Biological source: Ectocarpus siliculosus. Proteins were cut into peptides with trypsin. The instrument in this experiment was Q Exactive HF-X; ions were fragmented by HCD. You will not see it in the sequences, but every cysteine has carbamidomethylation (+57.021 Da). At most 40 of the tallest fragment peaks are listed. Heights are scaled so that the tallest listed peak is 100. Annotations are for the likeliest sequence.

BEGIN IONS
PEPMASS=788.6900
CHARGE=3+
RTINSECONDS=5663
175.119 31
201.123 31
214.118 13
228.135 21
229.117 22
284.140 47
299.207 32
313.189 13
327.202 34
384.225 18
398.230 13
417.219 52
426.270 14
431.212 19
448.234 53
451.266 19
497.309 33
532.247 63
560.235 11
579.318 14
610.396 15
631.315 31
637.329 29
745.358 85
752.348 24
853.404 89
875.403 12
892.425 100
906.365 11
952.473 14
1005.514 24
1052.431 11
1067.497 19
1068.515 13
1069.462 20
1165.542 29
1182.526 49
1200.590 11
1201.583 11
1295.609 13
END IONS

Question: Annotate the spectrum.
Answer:
175.12 y1+
201.12 a2+
229.12 b2+
451.27 y3+
560.24 b5-H2O+
637.33 y5+
752.35 y6+
853.40 y7+
952.47 y8+
1067.50 y9+
1182.53 b10+
1295.61 y11+

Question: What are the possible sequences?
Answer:
1. EVFSDVDNYIDDVTDADLYR (99%)
Further peaks fit a co-eluting peptide: LGGVVAIAAATEM[Oxidation]CLFNVDGGQR (3+, m/z 789.06): b3+ 228.14, b4+ 327.20, y4+ 417.22, b5+ 426.27, b6+ 497.31, y5+ 532.25, y6+ 631.32, y7+ 745.36, y8+ 892.43, y9+ 1005.51, y10+ 1165.54